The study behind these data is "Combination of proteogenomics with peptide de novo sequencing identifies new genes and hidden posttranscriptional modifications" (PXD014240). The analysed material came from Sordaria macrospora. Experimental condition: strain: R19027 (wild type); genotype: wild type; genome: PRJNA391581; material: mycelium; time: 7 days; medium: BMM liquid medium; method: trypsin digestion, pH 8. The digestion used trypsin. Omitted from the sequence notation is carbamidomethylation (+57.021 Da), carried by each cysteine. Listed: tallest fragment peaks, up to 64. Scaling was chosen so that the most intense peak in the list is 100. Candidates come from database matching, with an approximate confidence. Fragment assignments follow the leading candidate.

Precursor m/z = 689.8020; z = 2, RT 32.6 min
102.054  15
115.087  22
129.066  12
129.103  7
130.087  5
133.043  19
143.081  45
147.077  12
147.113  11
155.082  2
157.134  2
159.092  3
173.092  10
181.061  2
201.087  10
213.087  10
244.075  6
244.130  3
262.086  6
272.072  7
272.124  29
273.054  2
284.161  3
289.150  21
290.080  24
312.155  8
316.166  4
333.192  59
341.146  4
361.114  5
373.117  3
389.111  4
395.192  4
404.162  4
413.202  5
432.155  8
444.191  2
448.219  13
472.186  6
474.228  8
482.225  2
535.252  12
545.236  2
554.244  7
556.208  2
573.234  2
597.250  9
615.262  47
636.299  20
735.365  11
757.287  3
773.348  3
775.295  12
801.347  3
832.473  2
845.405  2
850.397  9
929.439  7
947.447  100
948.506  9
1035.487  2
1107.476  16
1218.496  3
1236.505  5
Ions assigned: y1 +K = 147.113, y2 +W = 333.192, y3 +N(deam) = 448.219, y4 +S = 535.252, y5 +T = 636.299, y6 +V = 735.365, y7 +D = 850.397, y8 +P = 947.447, y8++ = 474.228, y9 +C = 1107.476, y9++ = 554.244, b2 +AA = 143.081, b3 +E = 272.124, b4 +C = 432.155, y1-H2O = 129.103, y1-NH3 = 130.087, y2-NH3 = 316.166, y8-H2O = 929.439, y9-H2O++ = 545.236, a2 = 115.087, a3 = 244.130, a4 = 404.162, int AE-CO = 173.092, int AE = 201.087, int PD = 213.087, int EC-CO = 262.086, int EC-H2O = 272.072, int EC = 290.080, int PDV = 312.155, int CPD = 373.117, int PDVT = 413.202, int CPDV = 472.186, int PDVTSN(deam) = 615.262, immonium E = 102.054, immonium C(cam) = 133.043, immonium W = 159.092
Proposed sequence: AAECPDVTSN(deam)WK
Reliability: 0.99
PTMs: deamidation on N10; Calculated mass: 1377.5871 Da; Error: +1.7 ppm; Bonds covered: 10 of 11; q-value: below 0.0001; From protein: 1,3-beta-glucanosyltransferase (SMACR_05105, A0A8S8ZMX4); Residues: 347-358; Species: Sordaria macrospora; Observed mass: 1377.589 Da; Order not shown by the fragments: none